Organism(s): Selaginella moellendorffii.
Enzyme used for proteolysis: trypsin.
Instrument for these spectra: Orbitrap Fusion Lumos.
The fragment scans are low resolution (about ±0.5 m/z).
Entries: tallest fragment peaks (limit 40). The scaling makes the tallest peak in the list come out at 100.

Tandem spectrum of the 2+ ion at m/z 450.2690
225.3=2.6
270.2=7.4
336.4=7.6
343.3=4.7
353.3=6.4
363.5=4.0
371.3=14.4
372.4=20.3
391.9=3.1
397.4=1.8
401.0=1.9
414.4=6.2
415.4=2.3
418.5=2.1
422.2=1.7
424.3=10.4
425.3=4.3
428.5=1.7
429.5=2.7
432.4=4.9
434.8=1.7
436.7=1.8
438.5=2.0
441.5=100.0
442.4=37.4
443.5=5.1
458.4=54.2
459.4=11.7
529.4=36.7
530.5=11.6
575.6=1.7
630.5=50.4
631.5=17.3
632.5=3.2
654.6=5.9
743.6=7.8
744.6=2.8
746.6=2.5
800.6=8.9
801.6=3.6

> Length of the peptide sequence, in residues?
Number of residues: 9.

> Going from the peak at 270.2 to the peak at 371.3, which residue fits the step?
Gap of 101.1 observed, consistent with residue mass 101.0 for threonine (T).

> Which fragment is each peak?
y4 458.4
y5 +A 529.4
y6 +T 630.5
y7 +L 743.6
y7^2 372.4
y8 +G 800.6
b3 +VGL 270.2
b4 +T 371.3
b4-18 353.3
b5-18 424.3
a5 414.4
p-18^2 441.5
y4 iso1 459.4
y5 iso1 530.5
y6 iso1 631.5
y7 iso1 744.6
y8 iso1 801.6

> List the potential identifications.
VGLTAPVSR
Chance of being right: 99%

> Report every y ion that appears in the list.
y4, y5, y6, y7 and y8.

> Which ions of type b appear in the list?
b3 and b4.

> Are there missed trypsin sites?
None were missed.

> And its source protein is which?
Apple domain-containing protein (SELMODRAFT_430784, D8TAI2), residues 66 to 74.